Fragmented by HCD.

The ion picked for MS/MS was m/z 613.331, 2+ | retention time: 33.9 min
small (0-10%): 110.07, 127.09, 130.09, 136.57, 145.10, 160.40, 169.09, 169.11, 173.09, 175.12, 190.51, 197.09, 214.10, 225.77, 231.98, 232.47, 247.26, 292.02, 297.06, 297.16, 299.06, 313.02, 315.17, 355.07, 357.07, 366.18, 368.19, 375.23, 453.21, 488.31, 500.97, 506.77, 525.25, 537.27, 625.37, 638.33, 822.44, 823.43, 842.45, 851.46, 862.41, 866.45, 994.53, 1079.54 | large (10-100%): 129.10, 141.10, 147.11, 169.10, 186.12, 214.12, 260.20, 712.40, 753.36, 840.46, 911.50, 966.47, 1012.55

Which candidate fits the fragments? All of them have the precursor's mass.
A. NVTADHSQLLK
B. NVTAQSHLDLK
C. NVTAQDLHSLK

B fits best. Matched b and y ion counts: 10 for A, 13 for B and 11 for C.

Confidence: 99%
Peak labels:
mz,ion
110.07,H immonium
129.10,y1-18
130.09,y1-17
145.10,TA-28 internal
147.11,y1
173.09,TA internal
186.12,a2
197.09,b2-17
214.12,b2
260.20,y2
297.16,b3-18
315.17,b3
366.18,HLD internal
368.19,b4-18
375.23,y3
453.21,SHLD internal
488.31,y4
506.77,y9^2
625.37,y5
712.40,y6
822.44,y7-18
823.43,y7-17
840.46,y7
911.50,y8
966.47,b9
994.53,y9-18
1012.55,y9